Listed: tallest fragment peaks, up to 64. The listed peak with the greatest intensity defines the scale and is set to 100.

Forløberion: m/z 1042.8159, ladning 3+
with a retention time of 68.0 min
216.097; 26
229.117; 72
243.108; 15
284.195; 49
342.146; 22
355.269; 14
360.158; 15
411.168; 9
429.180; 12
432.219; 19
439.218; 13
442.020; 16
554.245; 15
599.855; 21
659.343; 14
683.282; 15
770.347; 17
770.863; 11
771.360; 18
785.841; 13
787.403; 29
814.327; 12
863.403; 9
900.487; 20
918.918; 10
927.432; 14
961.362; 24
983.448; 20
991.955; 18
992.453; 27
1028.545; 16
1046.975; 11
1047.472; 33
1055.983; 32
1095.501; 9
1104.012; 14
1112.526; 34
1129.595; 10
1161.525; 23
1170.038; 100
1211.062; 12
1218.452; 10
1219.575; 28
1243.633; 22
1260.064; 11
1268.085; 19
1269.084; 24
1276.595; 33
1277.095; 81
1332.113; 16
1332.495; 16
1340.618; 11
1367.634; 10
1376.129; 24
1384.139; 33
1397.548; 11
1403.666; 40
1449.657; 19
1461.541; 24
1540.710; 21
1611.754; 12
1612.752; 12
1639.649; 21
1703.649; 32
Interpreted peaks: 432.22 is y3 +QER | 659.34 is y5 +NL | 787.40 is y6 +Q | 900.49 is y7 +I | 1028.55 is y8 +Q | 1129.60 is y9 +T | 1243.63 is y10 +N | 1403.67 is y11 +C(cam) | 1540.71 is y12 +H | 770.86 is y12++ | 1611.75 is y13 +A | 863.40 is y14++ +N | 927.43 is y15++ +Q | 991.96 is y16++ +E | 1055.98 is y17++ +Q | 1112.53 is y18++ +L | 1170.04 is y19++ +D | 1219.58 is y20++ +V | 1276.60 is y21++ +N | 1340.62 is y22++ +Q | 1384.14 is y23++ +S | 1449.66 is y24++ +M | 229.12 is b2 +EV | 360.16 is b3 +M | 918.92 is y15-NH3++ | 983.45 is y16-NH3++ | 1046.98 is y17-H2O++ | 1047.47 is y17-NH3++ | 1104.01 is y18-NH3++ | 1211.06 is y20-NH3++ | 1268.09 is y21-NH3++ | 1332.11 is y22-NH3++ | 342.15 is b3-H2O | 429.18 is b4-H2O | 770.35 is b7-H2O | 216.10 is internal-SQ | 243.11 is internal-QN | 771.36 is y12++ iso1 | 992.45 is y16++ iso1 | 1277.10 is y21++ iso1 | 1612.75 is y13 iso1
Matches:
#1 EVMSQNVDLQEQNAHC(cam)NTQIQNLQER 99%
Error: +0.1 ppm; Intensity explained: 71%; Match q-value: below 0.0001; Protein match: Uveal autoantigen with coiled-coil domains and ankyrin repeats (UACA, A0A671TN14); Protein positions: 1071-1096; Order not shown by the fragments: E1-V2, N22-L23, Q24-R26

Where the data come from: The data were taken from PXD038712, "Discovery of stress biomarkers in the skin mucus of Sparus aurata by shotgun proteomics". Species of origin: Sparus aurata. Experimental condition: material: skin mucus; treatment: hypoxia. The protein sample was treated with trypsin for digestion. Source instrument: Q Exactive.